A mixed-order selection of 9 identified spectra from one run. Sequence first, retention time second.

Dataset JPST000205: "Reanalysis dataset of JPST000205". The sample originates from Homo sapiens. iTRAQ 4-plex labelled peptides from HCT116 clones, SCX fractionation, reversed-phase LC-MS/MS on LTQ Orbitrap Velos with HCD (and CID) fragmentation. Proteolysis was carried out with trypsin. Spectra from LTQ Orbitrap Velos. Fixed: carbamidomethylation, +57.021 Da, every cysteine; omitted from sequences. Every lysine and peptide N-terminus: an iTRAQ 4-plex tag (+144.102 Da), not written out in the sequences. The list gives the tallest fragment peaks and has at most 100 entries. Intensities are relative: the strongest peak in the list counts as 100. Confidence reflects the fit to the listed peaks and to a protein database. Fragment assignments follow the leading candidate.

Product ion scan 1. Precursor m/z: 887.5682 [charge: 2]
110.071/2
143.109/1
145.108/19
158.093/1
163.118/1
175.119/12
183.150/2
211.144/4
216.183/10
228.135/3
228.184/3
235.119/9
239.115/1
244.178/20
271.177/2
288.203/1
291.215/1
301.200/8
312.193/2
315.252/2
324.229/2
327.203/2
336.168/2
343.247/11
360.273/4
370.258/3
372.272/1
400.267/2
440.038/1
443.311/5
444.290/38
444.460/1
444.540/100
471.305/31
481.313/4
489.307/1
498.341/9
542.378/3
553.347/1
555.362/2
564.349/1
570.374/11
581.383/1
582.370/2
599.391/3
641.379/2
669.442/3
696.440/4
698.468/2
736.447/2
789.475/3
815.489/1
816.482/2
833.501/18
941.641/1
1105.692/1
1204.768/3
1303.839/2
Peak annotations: y1 at 175.119, y2 at 288.203, y4 at 498.341, y5 at 599.391, y6 at 736.447, y7 at 833.501, y8 at 1105.692, y8++ at 553.347, y9 at 1204.768, y10 at 1303.839, b1 at 244.178, b2 at 343.247, b3 at 471.305, b4 at 570.374, b5 at 669.442, b6 at 941.641, y1-NH3 at 158.093, y2-NH3 at 271.177, y4-NH3 at 481.313, y5-H2O at 581.383, y7-H2O at 815.489, y7-NH3 at 816.482, a1 at 216.183, a2 at 315.252, a3 at 443.311, a4 at 542.378, int(PL-CO) at 183.150, int(PL) at 211.144, int(VQ) at 228.135, int(PH) at 235.119, int(HT) at 239.115, int(TPL) at 312.193, int(PLI) at 324.229, int(VQV) at 327.203, int(PHT) at 336.168, int(KP) at 370.258, int(VK) at 372.272, imm(H) at 110.071, cleaved tag at 145.108
Candidate: VVQVVKPHTPLIR (0.99)
Recorded at 49.9 min

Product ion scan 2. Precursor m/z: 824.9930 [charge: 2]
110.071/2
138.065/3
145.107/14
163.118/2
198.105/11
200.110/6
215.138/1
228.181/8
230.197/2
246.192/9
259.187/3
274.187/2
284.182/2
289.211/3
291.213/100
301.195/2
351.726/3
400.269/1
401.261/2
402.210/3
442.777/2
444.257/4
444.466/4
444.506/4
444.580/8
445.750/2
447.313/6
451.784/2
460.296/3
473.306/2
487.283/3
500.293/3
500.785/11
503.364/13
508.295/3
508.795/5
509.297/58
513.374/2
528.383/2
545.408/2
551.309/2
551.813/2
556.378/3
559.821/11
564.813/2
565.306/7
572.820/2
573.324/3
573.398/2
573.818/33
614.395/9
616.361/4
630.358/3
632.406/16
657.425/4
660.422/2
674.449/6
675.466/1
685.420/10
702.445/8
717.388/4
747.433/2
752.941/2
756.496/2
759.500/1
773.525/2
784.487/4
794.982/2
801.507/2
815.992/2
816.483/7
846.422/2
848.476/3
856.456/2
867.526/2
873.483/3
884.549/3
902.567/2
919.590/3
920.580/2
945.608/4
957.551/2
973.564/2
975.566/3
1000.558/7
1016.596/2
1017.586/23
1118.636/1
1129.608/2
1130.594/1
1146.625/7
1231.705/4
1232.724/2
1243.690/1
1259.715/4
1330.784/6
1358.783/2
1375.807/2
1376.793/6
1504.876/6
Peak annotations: y1 at 291.213, y3 at 503.364, y4 at 632.406, y5 at 747.433, y6 at 848.476, b2 at 573.398, b3 at 702.445, b4 at 801.507, b5 at 902.567, b5++ at 451.784, b6 at 1017.586, b6++ at 509.297, b7 at 1146.625, b7++ at 573.818, b8 at 1259.715, b8++ at 630.358, b9 at 1358.783, y1-NH3 at 274.187, y4-H2O at 614.395, y9-H2O at 1330.784, b2-NH3 at 556.378, b3-NH3 at 685.420, b4-NH3 at 784.487, b5-H2O at 884.549, b5-H2O++ at 442.777, b6-NH3 at 1000.558, b6-H2O++ at 500.293, b6-NH3++ at 500.785, b7-NH3 at 1129.608, b7-H2O++ at 564.813, b7-NH3++ at 565.306, a2 at 545.408, a3 at 674.449, a4 at 773.525, a7 at 1118.636, a8 at 1231.705, prec-H2O++ at 815.992, prec-NH3++ at 816.483, cleaved tag at 145.107, b7-NH3 13C at 1130.594, a8 13C at 1232.724
Candidate: RKEVTDEIVK (0.99)
Recorded at 24.1 min

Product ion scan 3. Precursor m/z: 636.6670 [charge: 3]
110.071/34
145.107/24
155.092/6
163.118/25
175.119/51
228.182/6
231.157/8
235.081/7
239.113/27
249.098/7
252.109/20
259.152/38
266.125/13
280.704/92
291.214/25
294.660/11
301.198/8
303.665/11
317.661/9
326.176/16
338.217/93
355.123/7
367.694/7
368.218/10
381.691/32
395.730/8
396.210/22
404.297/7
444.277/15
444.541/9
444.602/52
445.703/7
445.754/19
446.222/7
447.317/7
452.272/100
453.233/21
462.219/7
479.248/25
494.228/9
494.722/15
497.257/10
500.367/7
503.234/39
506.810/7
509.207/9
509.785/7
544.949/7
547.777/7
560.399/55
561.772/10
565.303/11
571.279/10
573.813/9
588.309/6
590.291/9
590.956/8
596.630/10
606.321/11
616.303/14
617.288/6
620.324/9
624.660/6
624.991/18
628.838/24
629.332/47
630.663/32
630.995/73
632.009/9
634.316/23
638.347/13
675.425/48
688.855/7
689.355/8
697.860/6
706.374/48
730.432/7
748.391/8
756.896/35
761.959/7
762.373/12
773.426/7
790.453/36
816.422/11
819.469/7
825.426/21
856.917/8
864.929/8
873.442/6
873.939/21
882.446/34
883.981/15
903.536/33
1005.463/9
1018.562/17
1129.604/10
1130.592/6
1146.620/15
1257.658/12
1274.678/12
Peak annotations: y1 at 175.119, y2 at 447.317, y3 at 560.399, y3++ at 280.704, y4 at 675.425, y4++ at 338.217, y5 at 790.453, y5++ at 395.730, y6 at 903.536, y6++ at 452.272, y7 at 1018.562, y7++ at 509.785, y8 at 1146.620, y8++ at 573.813, y9 at 1274.678, y10++ at 706.374, y11++ at 756.896, y12++ at 825.426, b1 at 259.152, b2 at 396.210, b3 at 497.257, b4 at 634.316, b4++ at 317.661, b5 at 762.373, b5++ at 381.691, b7 at 1005.463, b7++ at 503.234, b9++ at 617.288, y5-NH3 at 773.426, y8-NH3 at 1129.604, y8-NH3++ at 565.303, y9-NH3 at 1257.658, y9-H2O++ at 628.838, y9-NH3++ at 629.332, y10-NH3++ at 697.860, y12-H2O++ at 816.422, b3-H2O at 479.248, b4-H2O at 616.303, b7-H2O++ at 494.228, b7-NH3++ at 494.722, a1 at 231.157, a2 at 368.218, a4 at 606.321, prec-H2O+++ at 630.663, prec-NH3+++ at 630.995, int(HT) at 239.113, int(HQ) at 266.125, int(HQQD) at 509.207, imm(H) at 110.071, cleaved tag at 145.107, y8-NH3 13C at 1130.592
Candidate: NHTHQQDIDDLKR (0.99)
Recorded at 16.6 min

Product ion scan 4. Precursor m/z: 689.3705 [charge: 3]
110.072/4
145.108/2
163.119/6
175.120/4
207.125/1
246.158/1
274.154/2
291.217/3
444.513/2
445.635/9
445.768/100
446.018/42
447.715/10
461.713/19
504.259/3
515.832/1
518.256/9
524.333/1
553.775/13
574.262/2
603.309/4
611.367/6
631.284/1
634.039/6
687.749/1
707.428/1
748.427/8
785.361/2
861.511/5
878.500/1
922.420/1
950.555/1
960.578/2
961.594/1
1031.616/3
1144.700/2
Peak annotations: y1 at 175.120, y4 at 524.333, y5 at 611.367, y6 at 748.427, y7 at 861.511, y8 at 960.578, y9 at 1031.616, y10 at 1144.700, b1 at 274.154, b5 at 574.262, b6 at 631.284, b8 at 785.361, b9 at 922.420, b9++ at 461.713, b10++ at 518.256, b11++ at 553.775, b12++ at 603.309, a1 at 246.158, imm(H) at 110.072, cleaved tag at 145.108, y8 13C at 961.594
Candidate: EGGGEGGPHLAVLHSVLHR (0.99)
Recorded at 53.4 min

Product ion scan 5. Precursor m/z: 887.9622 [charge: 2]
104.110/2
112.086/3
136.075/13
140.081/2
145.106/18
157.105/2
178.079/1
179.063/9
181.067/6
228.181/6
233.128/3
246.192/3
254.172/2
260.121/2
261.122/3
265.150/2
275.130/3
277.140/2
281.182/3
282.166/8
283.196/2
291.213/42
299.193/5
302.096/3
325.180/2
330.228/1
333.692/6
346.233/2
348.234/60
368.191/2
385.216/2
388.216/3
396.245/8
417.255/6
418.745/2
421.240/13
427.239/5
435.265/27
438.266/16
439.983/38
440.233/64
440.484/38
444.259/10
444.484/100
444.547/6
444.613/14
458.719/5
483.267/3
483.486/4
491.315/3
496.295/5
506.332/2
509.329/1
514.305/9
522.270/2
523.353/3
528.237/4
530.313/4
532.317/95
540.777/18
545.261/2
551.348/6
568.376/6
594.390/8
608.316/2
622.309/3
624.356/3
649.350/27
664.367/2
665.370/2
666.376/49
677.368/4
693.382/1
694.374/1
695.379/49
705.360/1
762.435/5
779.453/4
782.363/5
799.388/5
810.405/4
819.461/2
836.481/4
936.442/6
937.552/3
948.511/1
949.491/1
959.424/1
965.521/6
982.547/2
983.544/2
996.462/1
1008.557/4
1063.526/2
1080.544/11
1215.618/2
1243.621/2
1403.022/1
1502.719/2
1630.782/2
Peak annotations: y1 at 291.213, y2 at 348.234, y3 at 435.265, y4 at 532.317, y5 at 695.379, y6 at 810.405, y8 at 996.462, b1 at 282.166, b2 at 438.266, b3 at 551.348, b4 at 666.376, b5 at 779.453, b6 at 836.481, b6++ at 418.745, b7 at 965.521, b7++ at 483.267, b8 at 1080.544, b8++ at 540.777, b9++ at 622.309, y2-H2O at 330.228, y3-H2O at 417.255, y4-H2O at 514.305, y5-H2O at 677.368, b2-NH3 at 421.240, b4-NH3 at 649.350, b5-NH3 at 762.435, b8-NH3 at 1063.526, a1 at 254.172, a3 at 523.353, int(YP-CO) at 233.128, int(YP) at 261.122, int(GED) at 302.096, int(RLD) at 385.216, imm(R-NH3) at 112.086, imm(Y) at 136.075, cleaved tag at 145.106
Candidate: HRLDLGEDYPSGK (0.99)
Recorded at 35.1 min

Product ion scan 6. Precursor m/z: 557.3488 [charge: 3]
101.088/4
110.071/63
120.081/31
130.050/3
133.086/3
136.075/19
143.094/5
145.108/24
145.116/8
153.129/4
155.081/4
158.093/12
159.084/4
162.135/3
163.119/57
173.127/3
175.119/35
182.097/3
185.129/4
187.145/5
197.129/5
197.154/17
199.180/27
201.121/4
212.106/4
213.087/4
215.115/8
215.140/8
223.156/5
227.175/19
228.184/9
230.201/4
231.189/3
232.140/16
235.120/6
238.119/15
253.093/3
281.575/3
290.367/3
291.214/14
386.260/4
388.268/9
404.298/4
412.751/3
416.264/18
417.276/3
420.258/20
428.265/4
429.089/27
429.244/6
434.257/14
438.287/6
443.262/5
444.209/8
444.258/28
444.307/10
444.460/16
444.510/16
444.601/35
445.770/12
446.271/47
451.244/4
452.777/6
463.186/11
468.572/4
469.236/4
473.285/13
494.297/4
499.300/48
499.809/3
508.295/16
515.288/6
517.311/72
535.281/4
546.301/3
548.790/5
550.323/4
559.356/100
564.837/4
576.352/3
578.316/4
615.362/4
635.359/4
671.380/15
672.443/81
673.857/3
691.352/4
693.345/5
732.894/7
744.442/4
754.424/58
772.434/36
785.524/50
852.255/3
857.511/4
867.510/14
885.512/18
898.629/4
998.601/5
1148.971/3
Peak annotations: y1 at 175.119, y2 at 232.140, y4 at 446.271, y5 at 559.356, y6 at 672.443, y7 at 785.524, b3 at 416.264, b4 at 517.311, b6 at 671.380, b7 at 772.434, b8 at 885.512, b9 at 998.601, y1-NH3 at 158.093, y2-NH3 at 215.115, y4-H2O at 428.265, y4-NH3 at 429.244, b4-H2O at 499.300, b7-H2O at 754.424, b8-H2O at 867.510, a3 at 388.268, a7 at 744.442, a8 at 857.511, int(PG) at 155.081, int(SI-CO) at 173.127, int(IT-CO) at 187.145, int(IT-H2O) at 197.129, int(IL-CO) at 199.180, int(SI) at 201.121, int(IT) at 215.140, int(IL) at 227.175, cleaved tag at 145.108
Candidate: ASITPGTILIILTGR (0.99)
Recorded at 137.3 min

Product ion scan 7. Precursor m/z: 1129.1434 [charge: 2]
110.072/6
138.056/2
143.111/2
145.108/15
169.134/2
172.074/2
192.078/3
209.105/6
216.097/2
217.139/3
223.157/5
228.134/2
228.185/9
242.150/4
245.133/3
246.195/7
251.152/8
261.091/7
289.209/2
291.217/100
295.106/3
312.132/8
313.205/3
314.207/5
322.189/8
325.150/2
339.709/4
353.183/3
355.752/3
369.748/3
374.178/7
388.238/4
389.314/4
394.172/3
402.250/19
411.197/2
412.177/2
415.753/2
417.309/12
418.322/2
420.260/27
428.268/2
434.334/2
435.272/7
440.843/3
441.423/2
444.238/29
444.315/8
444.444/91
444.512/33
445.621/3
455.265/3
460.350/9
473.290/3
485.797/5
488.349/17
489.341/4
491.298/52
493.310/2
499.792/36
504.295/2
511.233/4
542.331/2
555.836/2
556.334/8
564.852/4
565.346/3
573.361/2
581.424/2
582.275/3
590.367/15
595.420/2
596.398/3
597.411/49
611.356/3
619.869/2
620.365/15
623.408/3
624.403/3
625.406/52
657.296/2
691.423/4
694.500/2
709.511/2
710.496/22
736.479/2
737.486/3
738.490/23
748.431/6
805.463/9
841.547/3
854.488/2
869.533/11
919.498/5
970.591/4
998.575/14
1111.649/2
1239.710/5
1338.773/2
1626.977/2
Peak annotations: y1 at 291.217, y2 at 420.260, y3 at 491.298, y4 at 590.367, y6 at 748.431, y7 at 805.463, y8 at 919.498, b1 at 417.309, b2 at 488.349, b3 at 625.406, b4 at 738.490, b5 at 869.533, b6 at 998.575, b7 at 1111.649, b8 at 1239.710, b8++ at 620.365, y2-H2O at 402.250, y3-H2O at 473.290, b8-H2O++ at 611.356, a1 at 389.314, a2 at 460.350, a3 at 597.411, a4 at 710.496, a5 at 841.547, a6 at 970.591, int(NG) at 172.074, int(AH) at 209.105, int(GGT) at 216.097, int(LM-CO) at 217.139, int(HL-CO) at 223.157, int(QV) at 228.134, int(IQ) at 242.150, int(LM) at 245.133, int(HL) at 251.152, int(ME) at 261.091, int(AHL) at 322.189, int(LME) at 374.178, int(IQVN) at 455.265, int(HLME) at 511.233, imm(H) at 110.072, cleaved tag at 145.108
Candidate: KAHLMEIQVNGGTVAEK (0.99)
Recorded at 48.3 min

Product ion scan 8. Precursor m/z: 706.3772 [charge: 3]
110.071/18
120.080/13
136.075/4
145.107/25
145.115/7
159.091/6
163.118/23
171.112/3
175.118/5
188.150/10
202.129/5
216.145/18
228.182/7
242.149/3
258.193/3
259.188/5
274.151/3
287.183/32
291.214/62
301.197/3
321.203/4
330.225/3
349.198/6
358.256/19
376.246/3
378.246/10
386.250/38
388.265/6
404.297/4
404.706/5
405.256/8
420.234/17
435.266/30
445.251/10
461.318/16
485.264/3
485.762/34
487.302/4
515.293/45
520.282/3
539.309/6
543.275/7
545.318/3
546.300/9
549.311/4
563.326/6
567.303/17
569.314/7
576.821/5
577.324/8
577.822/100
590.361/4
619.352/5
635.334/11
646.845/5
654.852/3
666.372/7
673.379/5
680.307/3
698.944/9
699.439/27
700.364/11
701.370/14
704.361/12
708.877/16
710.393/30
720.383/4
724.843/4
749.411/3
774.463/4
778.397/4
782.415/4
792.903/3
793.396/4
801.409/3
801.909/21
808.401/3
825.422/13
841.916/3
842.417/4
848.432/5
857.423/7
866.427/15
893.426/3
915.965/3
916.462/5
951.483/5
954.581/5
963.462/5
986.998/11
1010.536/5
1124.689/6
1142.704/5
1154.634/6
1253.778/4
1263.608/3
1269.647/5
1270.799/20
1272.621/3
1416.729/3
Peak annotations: y1 at 291.214, y2 at 378.246, y3 at 435.266, y4 at 563.326, y5 at 710.393, y6 at 825.422, y7++ at 549.311, y8 at 1154.634, y8++ at 577.822, y9++ at 635.334, y10 at 1416.729, y10++ at 708.877, y11++ at 801.909, y12++ at 866.427, y13++ at 915.965, y14++ at 951.483, b1 at 216.145, b2 at 287.183, b3 at 386.250, b4 at 515.293, b5 at 701.370, b6 at 848.432, b7 at 963.462, b9++ at 646.845, b10++ at 704.361, b12++ at 841.916, y4-H2O at 545.318, y4-NH3 at 546.300, y6-NH3 at 808.401, y8-NH3++ at 569.314, y11-H2O++ at 792.903, y11-NH3++ at 793.396, y12-H2O++ at 857.423, a1 at 188.150, a2 at 259.188, a3 at 358.256, a4 at 487.302, a5 at 673.379, prec-H2O+++ at 700.364, int(AV) at 171.112, int(GK) at 330.225, int(DGK) at 445.251, imm(F) at 120.080, imm(W) at 159.091, cleaved tag at 145.107, b12++ 13C at 842.417, y13++ 13C at 916.462
Candidate: AAVEWFDGKDFQGSK (0.99)
Recorded at 71.4 min

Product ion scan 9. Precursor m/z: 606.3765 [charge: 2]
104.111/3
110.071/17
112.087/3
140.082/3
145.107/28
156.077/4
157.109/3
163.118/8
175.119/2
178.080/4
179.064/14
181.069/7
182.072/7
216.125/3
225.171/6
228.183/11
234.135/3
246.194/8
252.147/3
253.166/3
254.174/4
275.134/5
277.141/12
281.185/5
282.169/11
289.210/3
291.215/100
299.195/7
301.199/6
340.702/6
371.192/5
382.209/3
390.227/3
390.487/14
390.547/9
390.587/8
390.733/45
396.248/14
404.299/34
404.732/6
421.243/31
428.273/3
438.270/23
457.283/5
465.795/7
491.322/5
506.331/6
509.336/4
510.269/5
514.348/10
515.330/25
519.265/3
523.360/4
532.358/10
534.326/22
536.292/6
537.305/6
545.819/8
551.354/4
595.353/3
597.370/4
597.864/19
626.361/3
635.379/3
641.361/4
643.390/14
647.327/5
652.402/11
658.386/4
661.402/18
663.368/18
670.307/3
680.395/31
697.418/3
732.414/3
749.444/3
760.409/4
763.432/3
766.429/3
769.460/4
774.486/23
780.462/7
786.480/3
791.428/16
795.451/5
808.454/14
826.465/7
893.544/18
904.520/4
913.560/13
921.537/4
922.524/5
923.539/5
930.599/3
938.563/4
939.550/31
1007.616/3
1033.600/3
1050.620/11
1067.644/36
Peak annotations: y1 at 291.215, y2 at 404.299, y3 at 532.358, y4 at 661.402, y5 at 774.486, y6++ at 465.795, b1 at 282.169, b2 at 438.270, b3 at 551.354, b4 at 680.395, b4++ at 340.702, b5 at 808.454, b5++ at 404.732, b6 at 921.537, y3-H2O at 514.348, y3-NH3 at 515.330, y4-H2O at 643.390, y6-NH3 at 913.560, y6-NH3++ at 457.283, b2-NH3 at 421.243, b3-NH3 at 534.326, b4-NH3 at 663.368, b5-NH3 at 791.428, b6-NH3 at 904.520, a1 at 254.174, a3 at 523.360, a4 at 652.402, a5 at 780.462, a6 at 893.544, prec-H2O++ at 597.370, prec-NH3++ at 597.864, int(IEQ) at 371.192, imm(H) at 110.071, imm(R-NH3) at 112.087, cleaved tag at 145.107
Candidate: HRIEQLK (0.99)
Recorded at 13.0 min